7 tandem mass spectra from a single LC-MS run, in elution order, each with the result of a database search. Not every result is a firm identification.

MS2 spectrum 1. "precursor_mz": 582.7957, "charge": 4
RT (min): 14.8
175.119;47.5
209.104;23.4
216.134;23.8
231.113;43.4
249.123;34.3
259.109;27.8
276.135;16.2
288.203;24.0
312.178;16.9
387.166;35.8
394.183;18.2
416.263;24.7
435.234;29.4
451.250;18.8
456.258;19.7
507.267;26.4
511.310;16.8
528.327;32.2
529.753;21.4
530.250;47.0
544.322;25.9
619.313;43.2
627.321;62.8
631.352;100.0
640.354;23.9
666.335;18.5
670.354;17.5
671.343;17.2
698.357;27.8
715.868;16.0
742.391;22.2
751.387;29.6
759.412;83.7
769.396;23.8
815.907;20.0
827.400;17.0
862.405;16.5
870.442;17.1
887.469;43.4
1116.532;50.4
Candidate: RAVENGAEAVSKPEDKEWGQK
Chance of being right: 0.90
Calculated mass: 2327.1506 Da | Intensity explained: 21% | Order not shown by the fragments: R1-E4, N5-G6, S11-K12, P13-K21
Fragment matches: 456.26 (b4), 627.32 (b6), 666.34 (y11^2), 698.36 (b7), 715.87 (y12^2), 751.39 (y13^2), 815.91 (y14^2), 827.40 (b8), 1116.53 (y9)

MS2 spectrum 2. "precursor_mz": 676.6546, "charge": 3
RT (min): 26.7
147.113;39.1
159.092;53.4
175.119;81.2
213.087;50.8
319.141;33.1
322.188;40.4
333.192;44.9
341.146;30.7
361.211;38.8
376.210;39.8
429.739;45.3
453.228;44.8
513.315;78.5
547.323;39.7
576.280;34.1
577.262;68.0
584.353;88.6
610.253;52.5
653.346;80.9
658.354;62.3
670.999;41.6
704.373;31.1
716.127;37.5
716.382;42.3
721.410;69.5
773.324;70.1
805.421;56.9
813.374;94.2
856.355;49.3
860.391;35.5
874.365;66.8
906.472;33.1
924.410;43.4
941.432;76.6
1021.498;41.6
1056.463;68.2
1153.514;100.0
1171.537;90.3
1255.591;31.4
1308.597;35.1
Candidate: KYNGFYSFDTTKNEWK
Chance of being right: 0.99
Calculated mass: 2026.9425 Da | Intensity explained: 24% | Order not shown by the fragments: K1-Y6, N13-E14
Fragment matches: 147.11 (y1), 159.09 (immonium W), 319.14 (int NGF), 333.19 (y2), 576.28 (y4), 704.37 (y5), 805.42 (y6), 860.39 (b7), 906.47 (y7), 941.43 (b15^2), 1021.50 (y8), 1255.59 (y10)
Probable second peptide in the scan: GGGHTAEYTPDQC[Carbamidomethyl]SLMFR, charge 3, m/z 676.30; its peaks: 175.12 (y1), 322.19 (y2), 453.23 (y3), 653.35 (y5), 773.32 (b8), 813.37 (y6), 874.37 (b9), 1056.46 (y8), 1153.51 (y9)

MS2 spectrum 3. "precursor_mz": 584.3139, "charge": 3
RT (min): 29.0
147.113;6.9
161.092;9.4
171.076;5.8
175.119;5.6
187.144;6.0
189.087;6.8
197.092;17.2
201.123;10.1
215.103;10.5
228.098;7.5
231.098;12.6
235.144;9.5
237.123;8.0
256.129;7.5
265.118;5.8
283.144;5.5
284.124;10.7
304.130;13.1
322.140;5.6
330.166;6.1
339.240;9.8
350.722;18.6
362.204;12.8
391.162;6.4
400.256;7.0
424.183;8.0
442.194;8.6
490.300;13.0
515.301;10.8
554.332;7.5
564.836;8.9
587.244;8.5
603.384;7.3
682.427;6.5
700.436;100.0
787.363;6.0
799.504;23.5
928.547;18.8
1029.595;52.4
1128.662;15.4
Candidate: [Acetyl]-ATSGTYVTEVPLKGSAK
Chance of being right: 0.99
Calculated mass: 1749.9149 Da | Intensity explained: 86% | Order not shown by the fragments: A1-T2, S3-Y6, G14-A16
Fragment matches: 147.11 (y1), 161.09 (int TS-CO), 171.08 (int TS-H2O), 189.09 (int TS), 197.09 (b2-H2O), 201.12 (y2-NH3), 215.10 (b2), 231.10 (int TE), 237.12 (int TY-CO), 265.12 (int TY), 284.12 (b3-H2O), 304.13 (int GTY-H2O), 322.14 (int GTY), 330.17 (int VTE), 339.24 (int PLK), 350.72 (y7^2), 362.20 (y4), 400.26 (y8^2), 442.19 (b5-H2O), 490.30 (y5), 515.30 (y10^2), 554.33 (int PLKGSA), 564.84 (y11^2), 603.38 (y6), 682.43 (y7-H2O), 700.44 (y7), 799.50 (y8), 928.55 (y9), 1029.60 (y10), 1128.66 (y11)

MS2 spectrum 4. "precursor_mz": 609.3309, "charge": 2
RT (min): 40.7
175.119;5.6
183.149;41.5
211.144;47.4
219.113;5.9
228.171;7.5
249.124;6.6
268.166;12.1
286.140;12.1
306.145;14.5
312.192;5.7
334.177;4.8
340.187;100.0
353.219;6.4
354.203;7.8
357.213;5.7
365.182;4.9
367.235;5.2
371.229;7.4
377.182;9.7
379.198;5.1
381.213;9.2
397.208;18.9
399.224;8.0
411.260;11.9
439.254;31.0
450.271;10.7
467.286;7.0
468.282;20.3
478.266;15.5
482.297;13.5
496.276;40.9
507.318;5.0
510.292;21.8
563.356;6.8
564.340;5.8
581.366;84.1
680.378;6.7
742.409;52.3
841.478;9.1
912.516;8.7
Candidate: SAFAVPEDILR
Chance of being right: 0.90
Calculated mass: 1216.6452 Da | Intensity explained: 14% | Order not shown by the fragments: S1-F3, P6-L10
Fragment matches: 175.12 (y1), 306.15 (b3), 377.18 (b4), 742.41 (y6), 841.48 (y7), 912.52 (y8)

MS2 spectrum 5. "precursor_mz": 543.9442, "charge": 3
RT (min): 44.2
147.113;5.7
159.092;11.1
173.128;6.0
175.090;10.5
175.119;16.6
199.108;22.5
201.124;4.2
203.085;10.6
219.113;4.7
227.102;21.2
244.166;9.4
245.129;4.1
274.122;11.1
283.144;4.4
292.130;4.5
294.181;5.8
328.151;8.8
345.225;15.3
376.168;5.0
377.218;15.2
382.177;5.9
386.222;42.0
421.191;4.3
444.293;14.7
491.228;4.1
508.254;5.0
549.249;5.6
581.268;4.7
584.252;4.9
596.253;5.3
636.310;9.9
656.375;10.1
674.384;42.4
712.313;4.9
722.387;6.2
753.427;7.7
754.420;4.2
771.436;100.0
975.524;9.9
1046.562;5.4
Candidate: MAAFYAGFPETVAVR
Chance of being right: 0.99
Calculated mass: 1628.8021 Da | Intensity explained: 82% | Order not shown by the fragments: M1-A2, E10-T11, A13-V14
Fragment matches: 173.13 (int TV-CO), 175.09 (a2), 175.12 (y1), 199.11 (int PE-CO), 201.12 (int TV), 203.09 (b2), 219.11 (int AF), 227.10 (int PE), 245.13 (int FP), 274.12 (b3), 292.13 (int YAG), 328.15 (int PET), 345.23 (y3), 377.22 (y7-H2O^2), 382.18 (int AFY), 386.22 (y7^2), 421.19 (b4), 444.29 (y4), 584.25 (b5), 656.38 (y6-H2O), 674.38 (y6), 712.31 (b7), 753.43 (y7-H2O), 771.44 (y7), 975.52 (y9), 1046.56 (y10)

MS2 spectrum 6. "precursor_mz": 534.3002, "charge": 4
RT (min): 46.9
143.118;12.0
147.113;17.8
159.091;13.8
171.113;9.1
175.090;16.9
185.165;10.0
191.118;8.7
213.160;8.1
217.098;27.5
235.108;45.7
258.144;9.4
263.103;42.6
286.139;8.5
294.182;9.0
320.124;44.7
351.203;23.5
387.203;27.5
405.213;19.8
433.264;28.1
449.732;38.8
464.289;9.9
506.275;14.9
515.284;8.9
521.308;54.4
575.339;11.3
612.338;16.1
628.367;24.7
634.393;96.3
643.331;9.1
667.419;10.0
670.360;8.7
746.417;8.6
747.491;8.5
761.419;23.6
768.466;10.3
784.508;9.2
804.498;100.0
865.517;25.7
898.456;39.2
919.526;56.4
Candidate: QIQELVEAIVLPMTHKER
Chance of being right: 0.60
Fragment matches: 449.73 (y7^2), 506.28 (y8^2), 612.34 (b5), 670.36 (y5), 898.46 (y7)
Probable second peptide in the scan: FDGILGLGFK, charge 2, m/z 533.80; its peaks: 147.11 (y1), 263.10 (b2), 294.18 (y2), 320.12 (b3), 351.20 (y3), 464.29 (y4), 521.31 (y5), 634.39 (y6), 804.50 (y8), 919.53 (y9)

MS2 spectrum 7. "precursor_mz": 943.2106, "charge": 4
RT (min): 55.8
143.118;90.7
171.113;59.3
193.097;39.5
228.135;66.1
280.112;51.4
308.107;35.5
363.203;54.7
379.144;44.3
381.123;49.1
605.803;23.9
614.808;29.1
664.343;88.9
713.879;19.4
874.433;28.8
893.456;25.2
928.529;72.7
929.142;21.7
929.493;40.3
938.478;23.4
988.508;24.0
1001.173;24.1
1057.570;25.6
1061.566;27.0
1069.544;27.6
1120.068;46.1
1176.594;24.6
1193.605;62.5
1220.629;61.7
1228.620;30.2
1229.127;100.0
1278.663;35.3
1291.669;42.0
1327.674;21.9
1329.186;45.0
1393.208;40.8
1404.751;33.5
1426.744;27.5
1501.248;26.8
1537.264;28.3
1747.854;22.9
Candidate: AVGYC[Carbamidomethyl]FASEGATVAFTYVKGQEEKDAQETLQMLK
Chance of being right: 0.90
Calculated mass: 3768.8015 Da | Intensity explained: 58% | Order not shown by the fragments: A1-V2, Y4-A7, S8-E9, G10-A11, Y17-V18, G20-K24, A26-K34
Fragment matches: 143.12 (a2), 171.11 (b2), 228.14 (b3), 280.11 (int C[Carbamidomethyl]F-CO), 308.11 (int C[Carbamidomethyl]F), 379.14 (int C[Carbamidomethyl]FA), 381.12 (int GYC[Carbamidomethyl]), 874.43 (y15^2), 929.14 (y25^3), 938.48 (y16^2), 1001.17 (y27^3), 1061.57 (y9), 1069.54 (y18^2), 1120.07 (y19^2), 1176.59 (y10), 1193.61 (y20^2), 1229.13 (y21^2), 1278.66 (y22^2), 1329.19 (y23^2), 1393.21 (y25^2), 1501.25 (y27^2), 1747.85 (y15)

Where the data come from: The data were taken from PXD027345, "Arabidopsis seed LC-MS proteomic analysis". The sample was taken from Arabidopsis thaliana. Recorded for this sample: strain: Columbia-0; material: germinating seeds; genotype: wild type; extract: total protein, chloroform/methanol precipitation, tryptic digest. Protease: trypsin. Instrument: Q Exactive HF, HCD.